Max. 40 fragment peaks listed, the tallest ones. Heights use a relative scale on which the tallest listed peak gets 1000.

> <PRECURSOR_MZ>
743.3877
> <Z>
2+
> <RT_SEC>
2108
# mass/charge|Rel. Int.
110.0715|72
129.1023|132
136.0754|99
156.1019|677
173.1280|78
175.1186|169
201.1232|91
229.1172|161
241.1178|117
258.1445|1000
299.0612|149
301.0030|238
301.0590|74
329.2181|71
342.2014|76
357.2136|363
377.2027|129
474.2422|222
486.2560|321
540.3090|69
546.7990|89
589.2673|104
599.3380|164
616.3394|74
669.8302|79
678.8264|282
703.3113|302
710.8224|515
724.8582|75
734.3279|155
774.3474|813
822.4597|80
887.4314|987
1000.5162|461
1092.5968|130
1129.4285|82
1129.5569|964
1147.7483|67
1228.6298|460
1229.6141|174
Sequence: GK(+72.02)VEIIANDQGNR
Assignment confidence: probable
Elemental formula: C61H104N20O23 | Calculated monoisotopic mass: 1484.7583 Da | Intensity explained: 66% | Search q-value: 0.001 | Observed mass: 1484.761 Da | Cleavage: one end was not made by the enzyme
Peak assignments:
| m/z | ion |
|---|---|
| 175.1186 | y1 |
| 201.1232 | internal VE-CO |
| 229.1172 | internal VE |
| 241.1178 | b2-NH3 |
| 258.1445 | b2 |
| 329.2181 | a3 |
| 342.2014 | internal VEI |
| 357.2136 | b3 |
| 474.2422 | y4 |
| 486.2560 | b4 |
| 589.2673 | y5 |
| 599.3380 | b5 |
| 703.3113 | y6 |
| 774.3474 | y7 |
| 887.4314 | y8 |
| 1000.5162 | y9 |
| 1129.5569 | y10 |
| 1228.6298 | y11 |

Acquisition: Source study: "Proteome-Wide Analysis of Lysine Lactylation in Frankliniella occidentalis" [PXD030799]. Sample species: Frankliniella sp. BIOUG14947-G11. Survey of lysine lactylation across the proteome of the western flower thrips, a vector of plant viruses. Whole thrips proteins were digested and lactylated peptides were enriched with an anti-lactyllysine antibody; there are no experimental groups. Sample details: material: whole insect; extract: anti-lactyllysine immunoaffinity enrichment. Digestion: trypsin. Peptides were fragmented with HCD and the spectra were recorded on Q Exactive HF.